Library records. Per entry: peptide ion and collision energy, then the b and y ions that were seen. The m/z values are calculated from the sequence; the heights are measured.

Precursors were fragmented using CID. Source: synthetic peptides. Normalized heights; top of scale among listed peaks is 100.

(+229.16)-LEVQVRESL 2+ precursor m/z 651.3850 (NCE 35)
959.516:67 "y8"
954.593:1 "b6"
830.473:76 "y7"
798.492:56 "b5"
731.405:20 "y6"
699.424:100 "b4"
603.346:14 "y5"
585.838:39 "b8 2+"
571.365:61 "b3"
542.322:51 "b7 2+"
504.278:15 "y4"
480.261:2 "y8 2+"
477.800:98 "b6 2+"
472.297:87 "b2"
343.254:33 "b1"
219.134:4 "y2"

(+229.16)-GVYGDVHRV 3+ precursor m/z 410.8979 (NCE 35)
820.440:5 "b6"
721.372:57 "b5"
682.363:5 "y6"
625.342:5 "y5"
606.345:8 "b4"
557.304:6 "b8 2+"
549.323:12 "b3"
510.315:11 "y4"
479.253:7 "b7 2+"
423.217:2 "y7 2+"
386.260:25 "b2"
341.685:12 "y6 2+"
313.174:17 "y5 2+"
287.192:1 "b1"
274.187:13 "y2"
255.661:100 "y4 2+"
206.127:29 "y3 2+"

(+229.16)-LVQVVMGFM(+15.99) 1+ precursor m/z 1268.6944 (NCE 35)
1103.648:100 "b8"
956.580:54 "b7"
926.447:1 "y8"
899.559:76 "b6"
827.379:2 "y7"
768.518:84 "b5"
669.450:52 "b4"
600.252:1 "y5"
570.381:35 "b3"
501.184:2 "y4"
442.323:10 "b2"

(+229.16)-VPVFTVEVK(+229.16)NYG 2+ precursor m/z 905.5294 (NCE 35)
1481.820:100 "y11"
1384.767:2 "y10"
1285.699:10 "y9"
1138.631:10 "y8"
1100.655:4 "b8"
1037.583:7 "y7"
1001.587:7 "b7"
938.514:12 "y6"
872.544:4 "b6"
868.013:17 "b11 2+"
809.472:10 "y5"
786.482:12 "b10 2+"
773.476:5 "b5"
741.414:3 "y11 2+"
729.460:13 "b9 2+"
710.403:10 "y4"
672.428:5 "b4"
525.360:4 "b3"
426.291:1 "b2"
329.239:29 "b1"

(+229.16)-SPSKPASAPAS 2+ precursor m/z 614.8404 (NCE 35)
1123.631:1 "b10"
955.541:74 "b8"
912.479:1 "y10"
884.504:11 "b7"
797.472:9 "b6"
728.394:2 "y8"
726.435:19 "b5"
629.382:33 "b4"
600.299:50 "y7"
562.319:100 "b10 2+"
526.801:23 "b9 2+"
503.246:12 "y6"
501.287:8 "b3"
478.274:18 "b8 2+"
456.743:5 "y10 2+"
442.756:6 "b7 2+"
432.209:6 "y5"
414.255:3 "b2"
408.217:1 "y9 2+"
399.240:4 "b6 2+"
345.177:7 "y4"
317.202:3 "b1"
274.140:31 "y3"

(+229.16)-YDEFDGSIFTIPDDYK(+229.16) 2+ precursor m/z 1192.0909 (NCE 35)
1990.948:1 "y15"
1875.921:4 "y14"
1844.843:11 "b14"
1746.879:3 "y13"
1729.816:11 "b13"
1599.810:3 "y12"
1517.736:22 "b11"
1484.783:33 "y11"
1427.762:2 "y10"
1404.652:14 "b10"
1340.730:5 "y9"
1303.604:17 "b9"
1227.646:17 "y8"
1156.536:17 "b8"
1080.578:13 "y7"
1043.452:12 "b7"
979.530:11 "y6"
956.420:4 "b6"
899.398:70 "b5"
866.446:100 "y5"
784.371:5 "b4"
769.393:2 "y4"
654.366:26 "y3"
637.303:8 "b3"
539.339:38 "y2"
508.260:15 "b2"
393.234:1 "b1"
376.276:3 "y1"

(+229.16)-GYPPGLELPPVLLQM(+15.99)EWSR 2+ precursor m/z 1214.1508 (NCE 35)
1978.047:36 "y17"
1613.836:9 "y13"
1484.793:18 "y12"
1371.709:91 "y11"
1056.593:100 "b8"
989.527:100 "y17 2+"
943.509:64 "b7"
814.466:18 "b6"
450.255:45 "b2"

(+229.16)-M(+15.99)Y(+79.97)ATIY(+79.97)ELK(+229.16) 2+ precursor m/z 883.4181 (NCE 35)
1390.560:47 "b8"
1389.631:13 "y8"
1277.476:21 "b7"
1148.434:23 "b6"
1146.601:35 "y7"
1075.564:43 "y6"
974.516:25 "y5"
905.404:14 "b5"
861.432:87 "y4"
792.320:15 "b4"
691.272:38 "b3"
620.235:39 "b2"
618.402:35 "y3"
489.360:59 "y2"
431.220:1 "y4 2+"
377.206:29 "b1"
376.276:100 "y1"

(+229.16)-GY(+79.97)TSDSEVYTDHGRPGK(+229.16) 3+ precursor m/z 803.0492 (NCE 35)
1527.609:22 "b11"
1259.669:1 "y9"
1148.471:6 "b8"
1096.606:3 "y8"
1060.978:3 "y16 2+"
1049.403:6 "b7"
1016.436:3 "b16 2+"
995.558:2 "y7"
987.925:2 "b15 2+"
939.463:12 "y15 2+"
920.360:2 "b6"
888.939:3 "y14 2+"
880.531:9 "y6"
861.348:2 "b13 2+"
845.423:4 "y13 2+"
833.328:35 "b5"
832.838:4 "b12 2+"
787.910:52 "y12 2+"
744.394:9 "y11 2+"
743.473:14 "y5"
718.301:4 "b4"
686.451:1 "y4"
679.873:10 "y10 2+"
631.269:4 "b3"
630.338:9 "y9 2+"
548.807:4 "y8 2+"
530.350:30 "y3"
498.283:5 "y7 2+"
440.769:100 "y6 2+"
433.297:4 "y2"
376.276:9 "y1"
372.240:4 "y5 2+"
287.192:2 "b1"